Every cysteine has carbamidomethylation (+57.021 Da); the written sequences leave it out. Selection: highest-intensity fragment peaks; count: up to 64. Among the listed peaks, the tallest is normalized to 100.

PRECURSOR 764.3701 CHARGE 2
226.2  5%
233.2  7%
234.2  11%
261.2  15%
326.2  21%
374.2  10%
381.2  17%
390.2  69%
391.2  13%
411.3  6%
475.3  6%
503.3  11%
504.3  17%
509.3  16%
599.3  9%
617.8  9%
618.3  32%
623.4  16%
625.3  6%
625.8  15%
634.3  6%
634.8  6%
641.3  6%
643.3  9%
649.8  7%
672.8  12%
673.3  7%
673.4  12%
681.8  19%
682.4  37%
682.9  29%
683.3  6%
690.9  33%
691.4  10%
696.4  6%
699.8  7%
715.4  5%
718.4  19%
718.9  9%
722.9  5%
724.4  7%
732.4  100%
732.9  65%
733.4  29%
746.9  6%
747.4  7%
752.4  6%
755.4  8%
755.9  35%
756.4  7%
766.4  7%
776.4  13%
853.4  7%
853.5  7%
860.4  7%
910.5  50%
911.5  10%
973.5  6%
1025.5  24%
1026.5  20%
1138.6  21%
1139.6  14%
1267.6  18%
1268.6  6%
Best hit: M(+15.99)LELDGTENKSKF (uncertain) / M(+15.99)IELDGTENKSKF (uncertain)
The sequence fits with Ile and with Leu.
Peaks accounted for for the leading candidate: a2 = 233.2 | b2 = 261.2 | y3 = 381.2 | b3 = 390.2 | b3 isotope = 391.2 | a4 = 475.3 | b4 = 503.3 | y9-H2O 2+ = 504.3 | y4 = 509.3 | b11 2+ = 617.8 | b5 = 618.3 | y5 = 623.4 | y11-H2O 2+ = 625.3 | y11 2+ = 634.3 | b12 2+ or y12-H2O 2+ = 681.8 | y12 2+ = 690.9 | y6 = 752.4 | p-H2O 2+ = 755.4 | b7 = 776.4 | y7 = 853.4 | y8 = 910.5 | y8 isotope = 911.5 | y9 = 1025.5 | y10 = 1138.6 | y10 isotope = 1139.6 | y11 = 1267.6 | y11 isotope = 1268.6

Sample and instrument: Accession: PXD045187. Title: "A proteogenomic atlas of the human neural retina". The sample was sourced from Homo sapiens. Retina homogenised, reduced/alkylated, in-solution digestion with trypsin, chymotrypsin or LysC+AspN; Evosep One C18 (30 samples/day), timsTOF Pro 2, positive mode dda-PASEF. Proteolysis was carried out with chymotrypsin. Measurements were performed with timsTOF Pro 2 as the instrument. MS2 resolution: low (0.5 m/z tolerance).